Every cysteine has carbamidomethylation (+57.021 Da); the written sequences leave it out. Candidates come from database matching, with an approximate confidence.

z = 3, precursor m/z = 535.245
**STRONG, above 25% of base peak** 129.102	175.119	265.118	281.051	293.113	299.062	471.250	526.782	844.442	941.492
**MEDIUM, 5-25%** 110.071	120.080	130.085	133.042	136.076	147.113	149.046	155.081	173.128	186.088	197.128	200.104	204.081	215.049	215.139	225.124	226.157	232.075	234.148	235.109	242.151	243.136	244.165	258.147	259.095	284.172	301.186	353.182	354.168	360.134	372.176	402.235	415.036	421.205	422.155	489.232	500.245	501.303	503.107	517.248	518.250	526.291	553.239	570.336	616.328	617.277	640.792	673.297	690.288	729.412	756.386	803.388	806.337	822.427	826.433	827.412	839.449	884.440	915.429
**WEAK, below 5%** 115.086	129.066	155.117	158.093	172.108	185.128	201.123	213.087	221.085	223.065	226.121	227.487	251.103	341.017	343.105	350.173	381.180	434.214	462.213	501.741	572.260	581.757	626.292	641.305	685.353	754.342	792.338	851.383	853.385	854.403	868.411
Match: ELQACAQLHGN[Deamidated]SM[Oxidation]K (0.90)
Modifications: deamidation on N11 and oxidation on M13
Elemental formula: C64H106N20O24S2
Calculated mass: 1602.7130 Da
Protein's organism: Bos taurus
Residues whose order the peaks leave open: E1-L2, G10-N11, S12-M13
Fragment ions:
ion	m/z
immonium H	110.071
y1-H2O	129.102
y1-NH3	130.085
y1	147.113
a2	215.139
b2-H2O	225.124
b2	243.136
b3-H2O	353.182
b3-NH3	354.168
y3	381.180
y5-CH4SO	489.232
y9++	501.741
b9-H2O++	517.248
y5	553.239
y10++	581.757
y11++	617.277
y6-CH4SO	626.292
b6	673.297
y6	690.288
y7	803.388

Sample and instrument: The sample was obtained from Bos taurus. Experimental condition: strain: Holstein; material: rumen epithelium. Digestion: trypsin. Instrument: Q Exactive HF; fragmentation: HCD.